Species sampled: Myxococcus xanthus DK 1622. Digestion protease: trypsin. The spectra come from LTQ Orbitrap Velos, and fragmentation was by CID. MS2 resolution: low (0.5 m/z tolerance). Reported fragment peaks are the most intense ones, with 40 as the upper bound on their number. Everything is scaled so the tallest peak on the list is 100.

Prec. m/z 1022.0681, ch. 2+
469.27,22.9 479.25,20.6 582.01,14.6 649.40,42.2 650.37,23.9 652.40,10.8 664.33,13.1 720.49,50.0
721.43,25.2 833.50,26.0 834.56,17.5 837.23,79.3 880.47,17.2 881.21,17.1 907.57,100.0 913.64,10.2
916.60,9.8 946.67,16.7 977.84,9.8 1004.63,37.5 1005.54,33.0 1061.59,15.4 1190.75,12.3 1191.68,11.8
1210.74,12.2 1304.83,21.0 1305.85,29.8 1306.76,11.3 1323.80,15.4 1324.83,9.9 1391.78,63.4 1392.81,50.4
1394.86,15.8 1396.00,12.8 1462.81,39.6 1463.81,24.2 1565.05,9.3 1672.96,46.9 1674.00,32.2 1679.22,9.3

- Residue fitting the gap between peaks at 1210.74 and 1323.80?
  The spacing comes out at 113.06. That corresponds to leucine or isoleucine (L/I), residue mass 113.08.

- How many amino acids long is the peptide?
  Its length is 20 residues.

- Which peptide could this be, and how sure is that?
  VLASPLASNEDLLAGLNFAK
Certainty: almost certain, 99%
Also possible: none close

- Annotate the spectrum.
  y4 at 479.25, y6 at 649.40, b7 at 652.40, y7 at 720.49, y8 at 833.50, y8 isotope at 834.56, y16++ at 837.23, y17++ at 880.47, y9 at 946.67, y10 at 1061.59, y11 at 1190.75, b12 at 1210.74, y12 at 1304.83, b13-H2O at 1305.85, b13 at 1323.80, b13 isotope at 1324.83, y13 at 1391.78, y13 isotope at 1392.81, b14 at 1394.86, b14 isotope at 1396.00, y14 at 1462.81, y14 isotope at 1463.81, b16 at 1565.05, y16 at 1672.96, y16 isotope at 1674.00

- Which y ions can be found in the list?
  y4, y6, y7, y8, y9, y10, y11, y12, y13, y14, y16 and y17.

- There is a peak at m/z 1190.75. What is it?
  The identity of the m/z 1190.75 peak is y11: the last 11 residues (EDLLAGLNFAK), charge 1+.

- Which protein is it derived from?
  NADH dehydrogenase I, G subunit (MXAN_2728, Q1D8S8), residues 305 to 324.